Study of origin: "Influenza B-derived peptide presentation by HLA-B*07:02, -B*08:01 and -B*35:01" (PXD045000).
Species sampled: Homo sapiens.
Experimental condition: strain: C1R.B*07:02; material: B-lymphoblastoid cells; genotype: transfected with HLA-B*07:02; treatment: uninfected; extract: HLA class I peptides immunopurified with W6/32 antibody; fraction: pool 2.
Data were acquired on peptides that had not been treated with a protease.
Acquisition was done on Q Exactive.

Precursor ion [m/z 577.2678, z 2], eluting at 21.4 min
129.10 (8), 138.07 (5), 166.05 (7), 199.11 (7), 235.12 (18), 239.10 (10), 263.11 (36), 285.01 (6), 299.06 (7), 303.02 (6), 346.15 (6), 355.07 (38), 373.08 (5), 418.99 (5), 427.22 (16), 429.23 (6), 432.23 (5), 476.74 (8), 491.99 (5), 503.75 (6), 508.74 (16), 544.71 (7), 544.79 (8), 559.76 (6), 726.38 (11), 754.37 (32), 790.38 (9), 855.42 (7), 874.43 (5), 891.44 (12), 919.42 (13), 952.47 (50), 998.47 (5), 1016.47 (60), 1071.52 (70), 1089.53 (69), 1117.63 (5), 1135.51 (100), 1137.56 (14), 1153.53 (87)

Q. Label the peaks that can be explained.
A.
166.05  y_1 +M[Oxidation]
263.11  y_2 +P
790.38  y_6
919.42  y_7 +E
1016.47  y_8 +P
508.74  y_8++
235.12  b_2 +HP
891.44  b_7
199.11  y_2-CH4SO
726.38  y_6-CH4SO
855.42  y_7-CH4SO
952.47  y_8-CH4SO
998.47  y_8-H2O
476.74  y_8-CH4SO++
346.15  b_3-H2O
1153.53  precursor
754.37  PEEREI internal

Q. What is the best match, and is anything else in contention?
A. HPEEREIPM[Oxidation] [high, 99%]

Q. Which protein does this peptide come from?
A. Zinc finger protein 282 (ZNF282, Q9UDV7), residues 265 to 273.

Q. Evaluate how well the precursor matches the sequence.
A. Theoretical m/z 577.2690; mass error -2.0 ppm.

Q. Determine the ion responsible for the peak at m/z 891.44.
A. At m/z 891.44 the ion is b_7, which denotes the first 7 residues (HPEEREI), charge 1+.